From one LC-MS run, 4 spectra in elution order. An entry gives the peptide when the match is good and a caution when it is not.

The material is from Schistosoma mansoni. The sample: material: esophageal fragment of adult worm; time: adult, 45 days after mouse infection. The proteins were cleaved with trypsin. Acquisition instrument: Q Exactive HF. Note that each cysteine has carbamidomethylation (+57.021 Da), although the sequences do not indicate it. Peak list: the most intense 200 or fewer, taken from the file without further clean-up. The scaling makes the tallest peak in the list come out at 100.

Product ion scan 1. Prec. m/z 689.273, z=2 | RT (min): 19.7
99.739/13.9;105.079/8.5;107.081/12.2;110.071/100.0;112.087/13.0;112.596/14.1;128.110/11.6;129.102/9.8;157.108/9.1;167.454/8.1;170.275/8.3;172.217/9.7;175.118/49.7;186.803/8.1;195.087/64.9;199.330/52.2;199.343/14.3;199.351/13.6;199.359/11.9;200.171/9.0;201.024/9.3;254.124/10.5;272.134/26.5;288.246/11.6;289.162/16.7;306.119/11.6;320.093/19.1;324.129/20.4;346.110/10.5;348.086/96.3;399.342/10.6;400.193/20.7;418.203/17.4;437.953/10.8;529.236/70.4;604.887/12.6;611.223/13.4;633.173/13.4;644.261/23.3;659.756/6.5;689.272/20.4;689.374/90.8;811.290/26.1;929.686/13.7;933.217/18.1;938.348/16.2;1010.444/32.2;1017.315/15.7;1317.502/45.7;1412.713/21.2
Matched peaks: none
Possible identities: none found

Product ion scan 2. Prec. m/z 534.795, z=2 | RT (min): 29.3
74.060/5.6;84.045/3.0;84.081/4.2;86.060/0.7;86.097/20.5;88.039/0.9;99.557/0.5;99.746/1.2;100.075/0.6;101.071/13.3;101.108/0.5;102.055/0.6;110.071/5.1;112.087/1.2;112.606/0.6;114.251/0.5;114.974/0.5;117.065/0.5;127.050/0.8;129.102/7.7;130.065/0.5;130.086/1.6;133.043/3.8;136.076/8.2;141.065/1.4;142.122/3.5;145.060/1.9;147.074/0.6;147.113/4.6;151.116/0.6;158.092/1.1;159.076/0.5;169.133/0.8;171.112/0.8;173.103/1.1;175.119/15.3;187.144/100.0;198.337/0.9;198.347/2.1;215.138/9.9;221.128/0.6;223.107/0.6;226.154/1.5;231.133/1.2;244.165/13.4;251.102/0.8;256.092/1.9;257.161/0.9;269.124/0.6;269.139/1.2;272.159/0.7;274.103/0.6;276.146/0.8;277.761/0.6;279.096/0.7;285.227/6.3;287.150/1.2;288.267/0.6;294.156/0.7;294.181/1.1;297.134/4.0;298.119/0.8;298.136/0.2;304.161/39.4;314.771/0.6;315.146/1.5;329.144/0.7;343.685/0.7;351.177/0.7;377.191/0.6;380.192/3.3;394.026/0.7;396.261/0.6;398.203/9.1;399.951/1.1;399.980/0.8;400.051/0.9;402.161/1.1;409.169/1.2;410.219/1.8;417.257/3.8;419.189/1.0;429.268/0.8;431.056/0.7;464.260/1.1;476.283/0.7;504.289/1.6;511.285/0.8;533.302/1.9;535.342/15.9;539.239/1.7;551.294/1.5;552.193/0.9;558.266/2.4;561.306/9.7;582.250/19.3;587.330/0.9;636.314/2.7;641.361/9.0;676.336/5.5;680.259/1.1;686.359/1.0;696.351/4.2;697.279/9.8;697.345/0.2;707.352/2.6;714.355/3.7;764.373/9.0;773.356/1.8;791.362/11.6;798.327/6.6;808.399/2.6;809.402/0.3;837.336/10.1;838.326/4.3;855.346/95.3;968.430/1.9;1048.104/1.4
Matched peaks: none
Possible identities: none found
A peptide near this m/z would explain some peaks: GVHGLSYVDDGSGGKR/3 at m/z 535.26, with 175.119 y1, 294.156 b3, 351.177 b4, 417.257 y4, 464.260 b5, 504.289 y5, 551.294 b6, 561.306 y6, 676.336 y7, 714.355 b7, 791.362 y8

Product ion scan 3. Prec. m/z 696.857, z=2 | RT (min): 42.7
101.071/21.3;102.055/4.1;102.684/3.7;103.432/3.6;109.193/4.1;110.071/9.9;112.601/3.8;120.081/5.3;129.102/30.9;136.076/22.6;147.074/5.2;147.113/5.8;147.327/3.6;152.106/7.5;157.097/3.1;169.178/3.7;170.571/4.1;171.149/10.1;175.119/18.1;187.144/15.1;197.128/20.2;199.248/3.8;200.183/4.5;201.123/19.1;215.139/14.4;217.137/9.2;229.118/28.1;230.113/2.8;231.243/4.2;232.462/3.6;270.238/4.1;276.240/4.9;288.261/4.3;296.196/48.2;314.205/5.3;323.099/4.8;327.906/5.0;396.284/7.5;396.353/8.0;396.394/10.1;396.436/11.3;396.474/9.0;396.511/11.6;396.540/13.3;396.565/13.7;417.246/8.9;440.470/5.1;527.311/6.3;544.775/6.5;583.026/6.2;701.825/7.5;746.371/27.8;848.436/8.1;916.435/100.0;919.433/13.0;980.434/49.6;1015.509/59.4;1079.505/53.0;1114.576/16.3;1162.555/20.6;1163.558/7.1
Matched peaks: 175.119 y1, 417.246 y3, 746.371 y6, 980.434 y8, 1079.505 y9, 215.139 b2, 314.205 b3, 916.435 y8-CH4SO, 1015.509 y9-CH4SO, 1114.576 y10-CH4SO, 197.128 b2-H2O, 296.196 b3-H2O, 187.144 a2, 102.055 Imm-E
Possible identities:
1) LTVVSM(ox)EAELER | moderate

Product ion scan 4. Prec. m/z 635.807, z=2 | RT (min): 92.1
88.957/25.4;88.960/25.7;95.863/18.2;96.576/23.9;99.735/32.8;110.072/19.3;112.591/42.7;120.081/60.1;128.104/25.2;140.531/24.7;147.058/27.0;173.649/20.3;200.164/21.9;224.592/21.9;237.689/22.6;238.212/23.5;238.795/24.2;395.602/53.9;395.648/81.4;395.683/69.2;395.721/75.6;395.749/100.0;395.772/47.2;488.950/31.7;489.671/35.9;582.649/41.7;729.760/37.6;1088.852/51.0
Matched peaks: none
Possible identities: unidentified